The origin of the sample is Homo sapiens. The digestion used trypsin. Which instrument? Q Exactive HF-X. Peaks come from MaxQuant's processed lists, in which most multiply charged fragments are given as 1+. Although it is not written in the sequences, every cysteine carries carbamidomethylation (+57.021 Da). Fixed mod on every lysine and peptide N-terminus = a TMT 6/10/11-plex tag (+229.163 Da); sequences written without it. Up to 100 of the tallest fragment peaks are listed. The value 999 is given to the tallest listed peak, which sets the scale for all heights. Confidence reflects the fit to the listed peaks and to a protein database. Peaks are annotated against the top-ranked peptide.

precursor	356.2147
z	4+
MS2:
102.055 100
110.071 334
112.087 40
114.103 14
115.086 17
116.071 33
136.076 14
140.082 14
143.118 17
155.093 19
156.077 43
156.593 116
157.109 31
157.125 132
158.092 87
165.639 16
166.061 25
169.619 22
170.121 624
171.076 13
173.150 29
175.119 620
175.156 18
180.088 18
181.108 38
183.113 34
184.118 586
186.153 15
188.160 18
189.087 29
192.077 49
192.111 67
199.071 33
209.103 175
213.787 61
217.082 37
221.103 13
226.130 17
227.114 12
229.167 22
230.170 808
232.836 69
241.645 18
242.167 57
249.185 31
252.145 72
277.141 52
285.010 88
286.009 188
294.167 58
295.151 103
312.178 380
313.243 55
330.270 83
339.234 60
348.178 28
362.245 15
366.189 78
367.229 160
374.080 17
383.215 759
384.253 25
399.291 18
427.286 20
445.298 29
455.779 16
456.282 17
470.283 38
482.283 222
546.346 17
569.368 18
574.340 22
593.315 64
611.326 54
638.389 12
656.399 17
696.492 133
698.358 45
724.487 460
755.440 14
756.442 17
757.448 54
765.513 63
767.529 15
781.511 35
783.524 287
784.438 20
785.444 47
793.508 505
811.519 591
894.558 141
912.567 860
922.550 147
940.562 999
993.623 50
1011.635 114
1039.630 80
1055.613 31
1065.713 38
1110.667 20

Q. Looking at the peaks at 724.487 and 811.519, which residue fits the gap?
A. The gap amounts to 87.032; the matching residue is serine (S) at residue mass 87.032.

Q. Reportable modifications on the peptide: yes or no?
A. No.

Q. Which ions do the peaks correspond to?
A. 102.055 -> imm E, 110.071 -> imm H, 112.087 -> imm R-17, 156.593 -> y2^2+, 157.109 -> y1-18, 158.092 -> y1-17, 175.119 -> y1, 181.108 -> internal AH-28, 184.118 -> b1^2+, 189.087 -> internal SE-28, 192.111 -> y3^2+, 199.071 -> internal SE-18, 209.103 -> internal AH, 217.082 -> internal SE, 230.170 -> intact tag, 241.645 -> y4^2+, 242.167 -> b2^3+, 294.167 -> y2-18, 295.151 -> y2-17, 312.178 -> y2, 339.234 -> a1, 366.189 -> y3-17, 367.229 -> b1, 383.215 -> y3, 427.286 -> internal KS-18, 445.298 -> internal KS, 482.283 -> y4, 574.340 -> internal KSE, 593.315 -> y5-18, 611.326 -> y5, 696.492 -> a2, 698.358 -> y6, 724.487 -> b2, 783.524 -> a3, 793.508 -> b3-18, 811.519 -> b3, 912.567 -> a4, 922.550 -> b4-18, 940.562 -> b4, 1011.635 -> a5, 1039.630 -> b5, 1055.613 -> y7, 1110.667 -> b6

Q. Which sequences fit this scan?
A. HKSEVAHR, probability 99%

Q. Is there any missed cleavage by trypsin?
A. 1 missed, following K2.

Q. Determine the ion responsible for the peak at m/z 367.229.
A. The ion b1 accounts for m/z 367.229: the first residue (H), charge 1+.

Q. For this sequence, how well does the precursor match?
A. That is an error of -0.5 ppm, since the calculated m/z is 356.2149.

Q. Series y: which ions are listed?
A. y1, y2, y3, y4, y5, y6 and y7.